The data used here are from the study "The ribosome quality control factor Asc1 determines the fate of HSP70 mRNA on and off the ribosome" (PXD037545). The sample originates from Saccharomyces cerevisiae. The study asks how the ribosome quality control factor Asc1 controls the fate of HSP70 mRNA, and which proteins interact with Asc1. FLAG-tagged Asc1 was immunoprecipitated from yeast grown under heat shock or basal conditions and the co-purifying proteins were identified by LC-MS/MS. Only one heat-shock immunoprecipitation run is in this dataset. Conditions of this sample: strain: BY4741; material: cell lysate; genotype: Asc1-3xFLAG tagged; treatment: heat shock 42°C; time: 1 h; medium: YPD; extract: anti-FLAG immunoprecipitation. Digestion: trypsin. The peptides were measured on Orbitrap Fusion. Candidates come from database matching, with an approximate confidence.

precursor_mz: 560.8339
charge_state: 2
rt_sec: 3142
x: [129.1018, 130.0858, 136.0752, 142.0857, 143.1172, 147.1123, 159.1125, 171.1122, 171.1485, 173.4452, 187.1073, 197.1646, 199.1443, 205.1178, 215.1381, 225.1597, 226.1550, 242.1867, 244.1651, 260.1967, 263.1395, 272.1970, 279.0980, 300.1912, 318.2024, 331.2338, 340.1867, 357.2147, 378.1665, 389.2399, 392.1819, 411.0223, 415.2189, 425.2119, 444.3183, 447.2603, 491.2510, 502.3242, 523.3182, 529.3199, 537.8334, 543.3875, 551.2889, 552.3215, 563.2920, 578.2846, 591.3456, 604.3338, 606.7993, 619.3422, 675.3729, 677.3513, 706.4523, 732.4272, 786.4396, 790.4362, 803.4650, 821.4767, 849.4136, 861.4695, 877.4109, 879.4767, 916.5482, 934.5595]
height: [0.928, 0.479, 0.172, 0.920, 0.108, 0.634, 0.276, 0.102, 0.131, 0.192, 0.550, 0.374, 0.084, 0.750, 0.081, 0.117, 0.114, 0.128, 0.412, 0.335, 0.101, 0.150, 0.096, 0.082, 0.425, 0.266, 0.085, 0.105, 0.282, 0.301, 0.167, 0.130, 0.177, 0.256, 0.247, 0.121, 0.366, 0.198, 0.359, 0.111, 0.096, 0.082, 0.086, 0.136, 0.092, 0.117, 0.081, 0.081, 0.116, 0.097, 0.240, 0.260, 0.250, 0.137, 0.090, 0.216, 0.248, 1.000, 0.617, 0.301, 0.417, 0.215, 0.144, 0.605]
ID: K[Carboxymethyl]LDYVLALK
ID confidence: moderate, 75%
Annotation: 129.10 [y1-H2O] | 130.09 [y1-NH3] | 136.08 [immonium Y] | 147.11 [y1] | 159.11 [a1] | 242.19 [y2-H2O] | 260.20 [y2] | 272.20 [y5²⁺] | 300.19 [b2] | 331.23 [y3] | 378.17 [internal-DYV] | 392.18 [internal-LDY] | 415.22 [b3] | 444.32 [y4] | 447.26 [internal-YVLA] | 491.25 [internal-LDYV] | 543.39 [y5] | 552.32 [prec-NH3²⁺] | 578.28 [b4] | 677.35 [b5] | 706.45 [y6] | 790.44 [b6] | 803.47 [y7-H2O] | 821.48 [y7] | 861.47 [b7] | 916.55 [y8-H2O] | 934.56 [y8]